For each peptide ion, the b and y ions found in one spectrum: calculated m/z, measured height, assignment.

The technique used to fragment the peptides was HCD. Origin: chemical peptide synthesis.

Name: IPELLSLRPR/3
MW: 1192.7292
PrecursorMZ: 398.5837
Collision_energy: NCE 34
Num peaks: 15
175.119 25 y1+
211.144 8 b2+
271.182 3 y4++
272.172 24 y2+
314.698 6 y5++
340.187 23 b3+
371.240 21 y6++
427.782 86 y7++
453.271 4 b4+
492.303 100 y8++
540.830 71 y9++
628.389 27 y5+
741.473 19 y6+
854.557 9 y7+
983.600 8 y8+

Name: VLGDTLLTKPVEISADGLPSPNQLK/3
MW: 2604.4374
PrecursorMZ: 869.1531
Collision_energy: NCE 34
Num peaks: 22
147.113 21 y1+
213.160 19 b2+
260.197 4 y2+
270.181 7 b3+
300.179 2 y5++
385.208 7 b4+
392.222 13 y7++
486.256 6 b5+
599.340 48 b6+
599.351 48 y5+
686.383 12 y6+
712.424 4 b7+
783.436 100 y7+
813.472 4 b8+
896.520 3 y8+
953.541 13 y9+
1068.568 13 y10+
1139.605 5 y11+
1226.638 7 y12+
1266.730 7 b12+
1468.764 6 y14+
1664.885 6 y16+

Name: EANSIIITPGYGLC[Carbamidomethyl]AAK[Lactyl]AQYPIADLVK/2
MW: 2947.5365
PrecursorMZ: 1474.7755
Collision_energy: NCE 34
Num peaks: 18
147.113 6 y1+
201.087 9 b2+
246.181 7 y2+
315.130 18 b3+
359.265 14 y3+
402.162 35 b4+
474.292 12 y4+
515.246 37 b5+
545.329 18 y5+
628.330 25 b6+
741.414 6 b7+
755.466 100 y7+
918.529 37 y8+
1046.588 13 y9+
1117.625 36 y10+
1317.741 20 y11+
1388.778 17 y12+
1459.816 12 y13+

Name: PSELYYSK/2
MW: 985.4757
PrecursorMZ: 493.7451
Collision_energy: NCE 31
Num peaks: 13
147.113 49 y1+
185.092 33 b2+
234.145 53 y2+
314.135 19 b3+
397.208 40 y3+
427.219 19 b4+
445.219 1 y7++
560.271 33 y4+
590.282 11 b5+
673.356 27 y5+
753.345 2 b6+
802.398 32 y6+
889.430 100 y7+

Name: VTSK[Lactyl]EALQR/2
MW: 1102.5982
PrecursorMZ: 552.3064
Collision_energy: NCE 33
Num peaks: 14
175.119 29 y1+
201.123 20 b2+
288.155 11 b3+
303.178 14 y2+
309.161 1 b5++
408.732 13 y6++
416.262 16 y3+
452.248 22 y7++
487.299 37 y4+
502.772 3 y8++
616.341 65 y5+
816.457 26 y6+
903.489 100 y7+
1004.537 28 y8+

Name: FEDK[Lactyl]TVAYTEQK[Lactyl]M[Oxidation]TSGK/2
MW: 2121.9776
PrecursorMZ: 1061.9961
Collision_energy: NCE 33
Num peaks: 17
147.113 14 y1+
204.134 26 y2+
277.118 74 b2+
291.166 38 y3+
392.145 53 b3+
392.214 53 y4+
539.249 67 y5+
592.261 27 b4+
693.309 25 b5+
739.365 45 y6+
867.424 23 y7+
996.467 26 y8+
1097.514 77 y9+
1260.578 59 y10+
1331.615 100 y11+
1430.683 29 y12+
1531.731 24 y13+

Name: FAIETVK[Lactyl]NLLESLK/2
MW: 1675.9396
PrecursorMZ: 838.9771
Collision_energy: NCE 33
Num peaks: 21
147.113 17 y1+
219.113 100 b2+
260.197 11 y2+
332.197 21 b3+
347.229 32 y3+
461.239 10 b4+
476.271 39 y4+
508.803 3 y8++
558.337 4 y9++
562.287 4 b5+
589.356 31 y5+
608.861 2 y10++
702.440 18 y6+
816.483 57 y7+
1016.599 91 y8+
1088.599 4 b9+
1115.667 39 y9+
1216.715 77 y10+
1345.757 58 y11+
1458.841 14 y12+
1529.879 2 y13+

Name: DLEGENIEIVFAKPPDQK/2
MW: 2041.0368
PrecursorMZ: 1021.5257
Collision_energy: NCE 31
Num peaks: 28
147.113 8 y1+
229.118 24 b2+
275.171 13 y2+
358.161 18 b3+
390.198 4 y3+
415.182 6 b4+
487.251 10 y4+
515.290 1 y9++
544.225 15 b5+
584.304 100 y5+
658.268 9 b6+
692.895 1 y12++
712.399 12 y6+
749.917 1 y13++
771.352 17 b7+
783.436 12 y7+
884.444 1 b16++
900.395 7 b8+
930.504 15 y8+
948.473 1 b17++
1013.479 16 b9+
1029.573 13 y9+
1112.547 5 b10+
1142.657 3 y10+
1271.699 8 y11+
1330.652 1 b12+
1384.783 1 y12+
1498.826 1 y13+

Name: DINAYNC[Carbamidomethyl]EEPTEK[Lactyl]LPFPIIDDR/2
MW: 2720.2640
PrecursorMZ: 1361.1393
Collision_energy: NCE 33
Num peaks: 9
175.119 100 y1+
229.118 29 b2+
290.146 89 y2+
405.173 37 y3+
414.198 62 b4+
728.394 76 y6+
972.515 99 y8+
1085.599 37 y9+
1612.858 48 y13+

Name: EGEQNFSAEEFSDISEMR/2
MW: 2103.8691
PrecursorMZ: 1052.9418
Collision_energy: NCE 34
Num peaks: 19
175.119 30 y1+
187.071 15 b2+
306.159 38 y2+
316.114 9 b3+
435.202 7 y3+
444.173 7 b4+
522.234 38 y4+
558.215 6 b5+
635.318 64 y5+
705.284 4 b6+
750.345 17 y6+
837.377 39 y7+
984.445 46 y8+
1113.488 46 y9+
1242.531 54 y10+
1313.568 62 y11+
1400.600 100 y12+
1547.668 36 y13+
1661.711 19 y14+

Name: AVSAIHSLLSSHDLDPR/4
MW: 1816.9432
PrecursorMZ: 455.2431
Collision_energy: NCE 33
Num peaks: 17
171.113 6 b2+
175.119 16 y1+
258.145 1 b3+
272.172 100 y2+
290.166 1 b6++
497.263 1 y13+++
500.283 1 y4+
579.325 1 b6+
602.328 1 b12++
615.310 2 y5+
688.849 5 y12++
752.369 1 y6+
839.401 1 y7+
926.433 1 y8+
1039.517 1 y9+
1152.601 1 y10+
1239.633 1 y11+